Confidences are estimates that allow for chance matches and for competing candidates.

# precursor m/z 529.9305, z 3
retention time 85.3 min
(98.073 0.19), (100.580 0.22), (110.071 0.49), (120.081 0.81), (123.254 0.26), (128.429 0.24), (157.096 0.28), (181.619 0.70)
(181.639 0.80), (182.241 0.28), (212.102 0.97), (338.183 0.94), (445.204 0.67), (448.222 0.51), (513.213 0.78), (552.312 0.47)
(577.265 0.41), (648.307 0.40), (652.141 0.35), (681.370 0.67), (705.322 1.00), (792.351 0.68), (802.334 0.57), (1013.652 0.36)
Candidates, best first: {"SLHITFPSGAEWDK": "secure, 99%"}
Modified residues: none | Elemental formula: C73H106N18O22 | Precursor mass error: -2.0 ppm | Bonds covered: 8 of 13 | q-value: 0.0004 | Observed mass: 1586.770 Da | Peptide ends: one end was not made by the enzyme | Residues the ladder does not order: S1-H3, I4-T5, W12-K14
Peak assignments: 110.071 imm H, 120.081 imm F, 338.183 b3, 445.204 y8^2+, 448.222 y3, 552.312 b5, 577.265 y4, 648.307 y5, 681.370 b6-H2O, 705.322 y6, 792.351 y7

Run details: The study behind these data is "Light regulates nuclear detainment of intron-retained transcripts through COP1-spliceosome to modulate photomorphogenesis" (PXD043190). The sample was sourced from Arabidopsis thaliana. Immunoprecipitation of tagged DCS proteins, on-bead Lys-C/trypsin digestion, StageTip cleanup; Easy-nLC 1200 with a 35 cm C18 column, 75 min gradient; Orbitrap Eclipse DDA with HCD fragmentation and ion-trap MS2. Digestion: trypsin. Precursor fragmentation: HCD.